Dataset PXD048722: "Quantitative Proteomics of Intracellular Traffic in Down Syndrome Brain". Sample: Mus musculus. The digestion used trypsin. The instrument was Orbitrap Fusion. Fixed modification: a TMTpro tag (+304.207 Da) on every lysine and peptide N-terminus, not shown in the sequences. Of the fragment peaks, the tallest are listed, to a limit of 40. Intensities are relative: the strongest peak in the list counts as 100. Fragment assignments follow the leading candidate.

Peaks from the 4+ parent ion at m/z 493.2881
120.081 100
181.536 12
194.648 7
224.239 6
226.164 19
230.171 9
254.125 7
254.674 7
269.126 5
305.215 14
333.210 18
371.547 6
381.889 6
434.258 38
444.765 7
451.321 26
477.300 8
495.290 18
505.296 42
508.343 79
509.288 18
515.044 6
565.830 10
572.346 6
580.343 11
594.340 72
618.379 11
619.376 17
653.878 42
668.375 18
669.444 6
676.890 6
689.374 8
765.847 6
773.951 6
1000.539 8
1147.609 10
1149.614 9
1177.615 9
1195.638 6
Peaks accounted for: imm. F (120.081); y1(2+) (226.164); y2(2+) (254.674); tag ion (305.215); b1 (434.258); b6(2+) (444.765); y1 (451.321); b2 (505.296); y2 (508.343); b7(2+) (509.288); b8(2+) (565.830); b9(2+) (594.340); b3 (618.379); y3-NH3 (619.376); y10-NH3(2+) (668.375); y10(2+) (676.890); b7-NH3 (1000.539)
Candidates, best first:
1) EALGGRELGFQGK - 99%
Mods: only the fixed ones | Calculated mass: 1969.1242 Da | Error: -0.5 ppm | Share of listed intensity explained: 69% | Bond coverage: 9 of 12 | Protein match: Microtubule-associated protein 1A (Map1a, Q9QYR6) | Measured neutral mass: 1969.123 Da | Residues whose order the peaks leave open: G4-R6, F10-Q11